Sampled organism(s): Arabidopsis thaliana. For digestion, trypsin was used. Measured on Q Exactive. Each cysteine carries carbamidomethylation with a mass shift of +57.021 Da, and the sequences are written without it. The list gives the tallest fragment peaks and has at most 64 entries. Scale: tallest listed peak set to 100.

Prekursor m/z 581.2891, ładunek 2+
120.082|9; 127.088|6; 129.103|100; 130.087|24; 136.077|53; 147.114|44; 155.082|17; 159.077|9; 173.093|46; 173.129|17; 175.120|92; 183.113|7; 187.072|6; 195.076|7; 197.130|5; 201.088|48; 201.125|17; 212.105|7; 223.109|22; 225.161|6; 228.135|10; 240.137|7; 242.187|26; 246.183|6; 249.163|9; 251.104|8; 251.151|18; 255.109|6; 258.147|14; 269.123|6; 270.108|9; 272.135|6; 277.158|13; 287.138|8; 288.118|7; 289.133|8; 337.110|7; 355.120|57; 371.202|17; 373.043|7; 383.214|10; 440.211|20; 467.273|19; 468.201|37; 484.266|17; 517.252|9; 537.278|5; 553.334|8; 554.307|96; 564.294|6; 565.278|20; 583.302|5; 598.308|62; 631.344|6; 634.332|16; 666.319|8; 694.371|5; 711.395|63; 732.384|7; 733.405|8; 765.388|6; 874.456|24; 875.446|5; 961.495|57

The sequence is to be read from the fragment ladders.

Precursor: m/z 581.2891; charge: 2+; neutral mass: 1160.564 Da.

y series, C-terminal residue first, counted from water plus a proton (19.018):
y1 175.120: +156.102 = R
y3 383.214: +208.094 = a mass that would fit A + H
y4 484.266: +101.052 = T
y5 598.308: +114.042 = N
y6 711.395: +113.087 = L/I
y7 874.456: +163.061 = Y
y8 961.495: +87.039 = S
Last y ion to MH+: 200.08 = a mass that would fit A + E

From a start of one proton (1.007), the b ions read from the N-terminal end:
b2 201.088: +200.081 = a mass that would fit A + E
b3 288.118: +87.030 = S

Putting the steps together: [200.081 Da]SYLNT[208.094 Da]R. This is not a full sequence. Mass does not tell L from I, so L stands for either.

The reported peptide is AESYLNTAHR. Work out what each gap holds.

AE weighs 200.080, for the gap of 200.081.
AH weighs 208.096, for the gap of 208.094.
The whole peptide comes to 1160.557 Da, against 1160.564 measured.

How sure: 99%
Peak identities: y1 = 175.120, y3 = 383.214, y4 = 484.266, y5 = 598.308, y6 = 711.395, y7 = 874.456, y8 = 961.495, b2 = 201.088, b3 = 288.118, y6-NH3 = 694.371, b3-H2O = 270.108, a2 = 173.093, int. NTA = 287.138, immonium Y = 136.077